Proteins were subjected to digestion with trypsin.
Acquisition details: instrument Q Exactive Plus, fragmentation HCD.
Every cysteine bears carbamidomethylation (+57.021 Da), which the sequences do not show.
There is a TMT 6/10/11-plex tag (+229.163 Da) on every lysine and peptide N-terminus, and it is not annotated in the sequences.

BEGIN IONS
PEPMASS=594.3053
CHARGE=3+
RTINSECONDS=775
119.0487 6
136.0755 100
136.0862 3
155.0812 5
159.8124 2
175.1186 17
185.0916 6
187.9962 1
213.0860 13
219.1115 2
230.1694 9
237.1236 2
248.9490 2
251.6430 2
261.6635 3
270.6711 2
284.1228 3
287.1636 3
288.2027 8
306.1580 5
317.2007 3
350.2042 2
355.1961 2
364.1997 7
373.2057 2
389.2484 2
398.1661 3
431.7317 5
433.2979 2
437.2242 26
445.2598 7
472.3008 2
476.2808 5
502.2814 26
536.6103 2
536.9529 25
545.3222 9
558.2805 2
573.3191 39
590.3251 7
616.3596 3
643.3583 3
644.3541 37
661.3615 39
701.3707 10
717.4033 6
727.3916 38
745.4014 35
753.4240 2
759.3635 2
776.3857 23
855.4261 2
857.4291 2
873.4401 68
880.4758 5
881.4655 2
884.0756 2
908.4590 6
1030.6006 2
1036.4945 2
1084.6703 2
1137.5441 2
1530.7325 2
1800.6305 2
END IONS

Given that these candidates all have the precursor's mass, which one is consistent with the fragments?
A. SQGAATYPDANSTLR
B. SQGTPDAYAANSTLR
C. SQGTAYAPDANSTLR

A fits best.

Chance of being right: 0.99
Assignments:
* 175.1186 = y1
* 288.2027 = y2
* 389.2484 = y3
* 476.2808 = y4
* 590.3251 = y5
* 661.3615 = y6
* 776.3857 = y7
* 873.4401 = y8
* 437.2242 = y8++
* 1036.4945 = y9
* 1137.5441 = y10
* 317.2007 = b1
* 445.2598 = b2
* 502.2814 = b3
* 573.3191 = b4
* 644.3541 = b5
* 745.4014 = b6
* 908.4590 = b7
* 643.3583 = y6-H2O
* 759.3635 = y7-NH3
* 855.4261 = y8-H2O
* 727.3916 = b6-H2O
* 545.3222 = a4
* 616.3596 = a5
* 717.4033 = a6
* 880.4758 = a7
* 185.0916 = internal-PD-CO
* 213.0860 = internal-PD
* 284.1228 = internal-PDA
* 398.1661 = internal-PDAN
* 136.0755 = immonium Y
* 230.1694 = intact tag